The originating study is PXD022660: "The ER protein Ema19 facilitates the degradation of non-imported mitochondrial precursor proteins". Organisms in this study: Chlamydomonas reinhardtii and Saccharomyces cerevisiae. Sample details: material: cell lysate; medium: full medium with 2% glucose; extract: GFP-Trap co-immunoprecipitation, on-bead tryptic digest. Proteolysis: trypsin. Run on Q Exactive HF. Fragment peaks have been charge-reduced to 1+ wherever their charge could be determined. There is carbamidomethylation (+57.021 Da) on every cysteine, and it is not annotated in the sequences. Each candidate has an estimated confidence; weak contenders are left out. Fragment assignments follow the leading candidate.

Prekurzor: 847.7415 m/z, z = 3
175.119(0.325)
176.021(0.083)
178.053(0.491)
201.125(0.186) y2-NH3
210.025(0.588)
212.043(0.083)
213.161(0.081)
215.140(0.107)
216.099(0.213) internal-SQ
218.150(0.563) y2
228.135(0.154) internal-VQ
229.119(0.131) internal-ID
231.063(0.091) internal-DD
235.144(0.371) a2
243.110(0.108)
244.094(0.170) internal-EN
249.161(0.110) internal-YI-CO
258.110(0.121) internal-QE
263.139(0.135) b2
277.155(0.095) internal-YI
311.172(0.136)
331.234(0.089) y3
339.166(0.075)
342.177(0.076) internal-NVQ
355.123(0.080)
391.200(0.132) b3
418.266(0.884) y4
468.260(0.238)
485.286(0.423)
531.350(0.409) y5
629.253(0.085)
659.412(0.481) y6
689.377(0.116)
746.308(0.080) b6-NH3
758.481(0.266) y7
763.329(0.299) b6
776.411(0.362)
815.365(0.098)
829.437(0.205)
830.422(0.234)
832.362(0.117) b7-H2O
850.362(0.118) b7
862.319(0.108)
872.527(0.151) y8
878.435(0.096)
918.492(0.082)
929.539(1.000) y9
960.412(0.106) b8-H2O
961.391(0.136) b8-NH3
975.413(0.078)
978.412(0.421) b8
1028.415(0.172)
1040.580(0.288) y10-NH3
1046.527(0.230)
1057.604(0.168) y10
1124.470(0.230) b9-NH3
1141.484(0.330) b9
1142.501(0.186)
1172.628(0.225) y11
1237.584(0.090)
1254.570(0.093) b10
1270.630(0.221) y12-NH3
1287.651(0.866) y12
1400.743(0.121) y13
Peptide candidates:
  YVQENESQYIDDQGNVQISIAK, probability 0.99
Formula: C109H169N29O41
Theoretical neutral mass: 2540.2031 Da
Error: -0.2 ppm
Explained intensity: 66%
Organism: Saccharomyces cerevisiae
Order not fixed by the main ion series: Y1-V2, E4-E6, A21-K22